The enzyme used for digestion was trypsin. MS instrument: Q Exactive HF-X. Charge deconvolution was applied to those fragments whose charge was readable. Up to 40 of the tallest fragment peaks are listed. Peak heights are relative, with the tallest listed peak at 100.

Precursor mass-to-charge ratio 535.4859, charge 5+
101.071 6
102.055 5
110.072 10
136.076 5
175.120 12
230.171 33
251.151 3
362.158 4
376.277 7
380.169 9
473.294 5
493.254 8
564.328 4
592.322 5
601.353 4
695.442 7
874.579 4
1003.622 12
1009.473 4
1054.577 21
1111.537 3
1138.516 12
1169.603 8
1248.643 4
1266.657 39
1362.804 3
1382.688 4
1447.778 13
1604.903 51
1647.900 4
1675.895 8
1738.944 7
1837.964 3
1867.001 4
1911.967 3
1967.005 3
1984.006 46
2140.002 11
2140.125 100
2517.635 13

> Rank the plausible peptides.
NQHLVSQQK[TMT6plex]DPDTEEYRK[TMT6plex], probability 99%

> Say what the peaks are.
imm Q 101.071, imm E 102.055, imm H 110.072, imm Y 136.076, cleaved tag 230.171, b3-H2O 362.158, y1 376.277, b3 380.169, b4 493.254, a5 564.328, b5 592.322, internal QK[TMT6plex]D 601.353, y3 695.442, y6 1054.577, y7 1169.603, y8-H2O 1248.643, y8 1266.657, y10 1738.944, y11 1867.001

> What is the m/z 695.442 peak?
For m/z 695.442, the assignment is y3: the last 3 residues (YRK), charge 1+.